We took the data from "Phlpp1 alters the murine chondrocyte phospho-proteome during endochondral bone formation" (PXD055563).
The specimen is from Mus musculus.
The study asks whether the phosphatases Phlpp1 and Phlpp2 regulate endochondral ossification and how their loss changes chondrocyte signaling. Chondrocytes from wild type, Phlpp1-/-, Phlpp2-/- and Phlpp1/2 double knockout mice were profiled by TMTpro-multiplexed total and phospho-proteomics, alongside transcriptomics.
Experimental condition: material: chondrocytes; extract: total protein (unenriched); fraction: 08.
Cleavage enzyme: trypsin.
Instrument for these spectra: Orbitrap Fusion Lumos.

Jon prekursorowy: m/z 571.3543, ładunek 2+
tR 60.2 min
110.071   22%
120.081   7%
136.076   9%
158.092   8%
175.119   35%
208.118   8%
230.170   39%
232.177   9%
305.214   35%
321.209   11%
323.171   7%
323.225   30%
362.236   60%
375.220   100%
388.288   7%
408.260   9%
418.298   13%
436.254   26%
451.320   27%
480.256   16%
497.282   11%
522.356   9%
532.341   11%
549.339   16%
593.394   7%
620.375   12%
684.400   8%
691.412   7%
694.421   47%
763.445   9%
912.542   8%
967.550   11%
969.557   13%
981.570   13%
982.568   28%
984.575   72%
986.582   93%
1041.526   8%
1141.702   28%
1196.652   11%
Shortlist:
1. [TMTpro]-GPPGALGLR (85%)
2. none of these (15%)
Chemical formula: C45[13C]7H89N13[15N]2O13
Calculated monoisotopic mass: 1140.6940 Da
Mass error: +0.1 ppm
Share of listed intensity explained: 20%
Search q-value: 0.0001
From protein: Collagen alpha-1(IX) chain (Col9a1, Q05722)
Protein's organism: Mus musculus
Precursor neutral mass: 1140.694 Da
Peak identities:
158.092: y1-NH3
175.119: y1
305.214: tag ion
362.236: b1
684.400: b5
763.445: y8-NH3
1141.702: parent